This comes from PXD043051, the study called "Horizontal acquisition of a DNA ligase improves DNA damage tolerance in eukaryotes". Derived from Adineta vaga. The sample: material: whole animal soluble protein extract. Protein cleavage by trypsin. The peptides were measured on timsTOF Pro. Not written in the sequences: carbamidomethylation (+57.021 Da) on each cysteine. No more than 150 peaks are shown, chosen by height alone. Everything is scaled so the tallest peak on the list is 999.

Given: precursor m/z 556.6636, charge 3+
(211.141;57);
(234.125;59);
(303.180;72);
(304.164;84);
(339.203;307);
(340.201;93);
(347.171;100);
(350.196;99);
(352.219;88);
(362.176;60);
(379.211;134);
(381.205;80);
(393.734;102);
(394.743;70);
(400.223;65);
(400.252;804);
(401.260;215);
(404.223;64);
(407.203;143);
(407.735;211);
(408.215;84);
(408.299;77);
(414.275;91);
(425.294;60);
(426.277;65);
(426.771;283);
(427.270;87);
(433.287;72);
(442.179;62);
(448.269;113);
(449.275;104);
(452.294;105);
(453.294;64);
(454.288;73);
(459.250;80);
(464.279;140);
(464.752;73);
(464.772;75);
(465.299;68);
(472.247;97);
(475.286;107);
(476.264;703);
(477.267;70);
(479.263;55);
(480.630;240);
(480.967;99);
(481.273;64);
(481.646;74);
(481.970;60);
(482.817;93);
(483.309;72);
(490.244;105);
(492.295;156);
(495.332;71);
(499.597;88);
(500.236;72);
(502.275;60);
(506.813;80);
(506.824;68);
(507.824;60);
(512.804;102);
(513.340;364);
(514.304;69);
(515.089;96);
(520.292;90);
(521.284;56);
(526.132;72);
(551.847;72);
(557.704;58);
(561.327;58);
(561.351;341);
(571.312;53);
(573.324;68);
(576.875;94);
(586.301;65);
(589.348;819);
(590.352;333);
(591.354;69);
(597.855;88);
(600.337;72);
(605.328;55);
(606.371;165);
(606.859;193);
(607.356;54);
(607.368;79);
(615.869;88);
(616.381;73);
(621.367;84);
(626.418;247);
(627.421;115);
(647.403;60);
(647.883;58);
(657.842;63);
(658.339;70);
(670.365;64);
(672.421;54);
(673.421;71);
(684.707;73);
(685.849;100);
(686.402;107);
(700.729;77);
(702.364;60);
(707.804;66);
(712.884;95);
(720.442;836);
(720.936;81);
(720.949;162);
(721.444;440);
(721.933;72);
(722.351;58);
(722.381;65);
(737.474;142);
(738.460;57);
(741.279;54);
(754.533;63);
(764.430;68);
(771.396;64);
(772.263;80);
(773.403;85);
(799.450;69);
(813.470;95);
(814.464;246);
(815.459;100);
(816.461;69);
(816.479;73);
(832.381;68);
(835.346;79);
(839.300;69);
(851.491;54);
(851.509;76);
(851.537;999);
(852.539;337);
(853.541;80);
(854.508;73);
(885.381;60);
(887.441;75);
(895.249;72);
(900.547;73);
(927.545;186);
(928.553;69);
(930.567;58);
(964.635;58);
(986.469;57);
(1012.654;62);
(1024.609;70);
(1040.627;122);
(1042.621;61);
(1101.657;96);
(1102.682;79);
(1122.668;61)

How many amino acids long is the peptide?
The peptide has 15 residues.

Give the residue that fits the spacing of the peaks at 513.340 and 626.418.
A difference of 113.078 is observed; it matches leucine or isoleucine (L/I), residue mass 113.084.

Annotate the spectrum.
[(400.252, "y4"), (513.340, "y5"), (626.418, "y6"), (851.537, "y8"), (426.277, "y8²⁺"), (964.635, "y9"), (482.817, "y9²⁺"), (1101.657, "y10"), (720.442, "y13²⁺"), (480.630, "y13³⁺"), (606.859, "y11-NH3²⁺"), (799.450, "b7-H2O"), (400.223, "b7-H2O²⁺"), (339.203, "PLQ internal"), (379.211, "LQH internal"), (476.264, "PLQH internal"), (492.295, "LQHL internal"), (589.348, "PLQHL internal"), (686.402, "PLQHLP internal"), (477.267, "PLQH internal 13C"), (480.967, "y13³⁺ 13C"), (590.352, "PLQHL internal 13C"), (591.354, "PLQHL internal 13C2"), (607.356, "y11-NH3²⁺ 13C"), (627.421, "y6 13C"), (720.949, "y13²⁺ 13C"), (852.539, "y8 13C"), (853.541, "y8 13C2")]

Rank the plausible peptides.
DIPLQHLPQLLPVGK
Assignment confidence: almost certain
Close rivals: none found